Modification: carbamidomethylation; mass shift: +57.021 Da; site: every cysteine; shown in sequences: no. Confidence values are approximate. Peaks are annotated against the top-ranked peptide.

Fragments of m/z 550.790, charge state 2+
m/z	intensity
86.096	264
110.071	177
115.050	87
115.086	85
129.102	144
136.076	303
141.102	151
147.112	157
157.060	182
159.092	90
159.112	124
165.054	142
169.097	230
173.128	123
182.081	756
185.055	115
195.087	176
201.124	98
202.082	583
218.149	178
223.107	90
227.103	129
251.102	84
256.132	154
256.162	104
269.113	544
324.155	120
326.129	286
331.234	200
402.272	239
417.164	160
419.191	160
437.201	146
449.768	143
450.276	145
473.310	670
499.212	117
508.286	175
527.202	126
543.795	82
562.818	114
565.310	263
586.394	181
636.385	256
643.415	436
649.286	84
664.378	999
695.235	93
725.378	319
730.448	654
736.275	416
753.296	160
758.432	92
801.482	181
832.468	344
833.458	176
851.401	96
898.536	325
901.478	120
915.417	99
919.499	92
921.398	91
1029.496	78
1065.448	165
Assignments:
L/I immonium: 86.10
H immonium: 110.07
Y immonium: 136.08
a2: 173.13
y1: 182.08
b2: 201.12
y2-H2O: 251.10
int PAS: 256.13
y2: 269.11
y4-H2O: 419.19
y4: 437.20
b5: 508.29
b6: 565.31
a7: 636.39
b7: 664.38
b9: 832.47
b10: 919.50
Best candidate: SLVHAGVPASY
ID confidence: 0.99
Elemental formula: C50H77N13O15 | Matched intensity: 36% | Bond coverage: 6 of 10 | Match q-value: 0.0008 | Protein: Translation initiation factor eIF2B subunit delta (EIF2B4, Q9UI10) | Taxon: Homo sapiens | Order not shown by the fragments: S1-L2, V3-A5, P8-A9

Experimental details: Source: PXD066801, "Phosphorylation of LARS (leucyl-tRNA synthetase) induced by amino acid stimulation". The sample derives from Homo sapiens. Sample details: strain: HEK293T; material: cells; genotype: overexpression of FLAG-tagged LARS; extract: anti-FLAG affinity purification, in-gel digest of LARS band. The enzyme used for digestion was trypsin. Instrument | Orbitrap Eclipse.